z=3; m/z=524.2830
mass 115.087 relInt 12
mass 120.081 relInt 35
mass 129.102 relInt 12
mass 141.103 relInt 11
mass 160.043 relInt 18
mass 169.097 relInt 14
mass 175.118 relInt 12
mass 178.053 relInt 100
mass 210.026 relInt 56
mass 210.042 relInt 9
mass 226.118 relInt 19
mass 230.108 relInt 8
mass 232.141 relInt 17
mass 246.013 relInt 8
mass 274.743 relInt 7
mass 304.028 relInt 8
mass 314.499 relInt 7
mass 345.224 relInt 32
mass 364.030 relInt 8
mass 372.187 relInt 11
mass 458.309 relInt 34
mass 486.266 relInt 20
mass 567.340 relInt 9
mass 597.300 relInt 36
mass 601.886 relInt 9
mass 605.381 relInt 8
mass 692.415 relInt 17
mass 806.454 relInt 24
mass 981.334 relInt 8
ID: KENPQPANSFLLGR
Chance of being right: 0.99
Formula: C69H111N21O21; Intensity explained: 47%; Bond coverage: 9 of 13; Protein: Uncharacterized protein (CHLRE_07g345850v5, A0A2K3DKX8); Precursor neutral mass: 1569.827 Da; Order taken from the database: K1-N3, P4-Q5, P6-A7
Interpreted peaks: 175.118 -> y1, 232.141 -> y2, 345.224 -> y3, 458.309 -> y4, 605.381 -> y5, 692.415 -> y6, 806.454 -> y7, 372.187 -> b3, 597.300 -> b5, 226.118 -> b4-H2O 2+, 141.103 -> PA-CO internal, 169.097 -> PA internal, 120.081 -> imm. F

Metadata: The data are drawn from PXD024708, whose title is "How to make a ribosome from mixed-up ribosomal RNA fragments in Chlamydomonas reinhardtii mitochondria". Sample from Chlamydomonas reinhardtii. Proteins were proteolysed with trypsin. The peptides were measured on Q Exactive.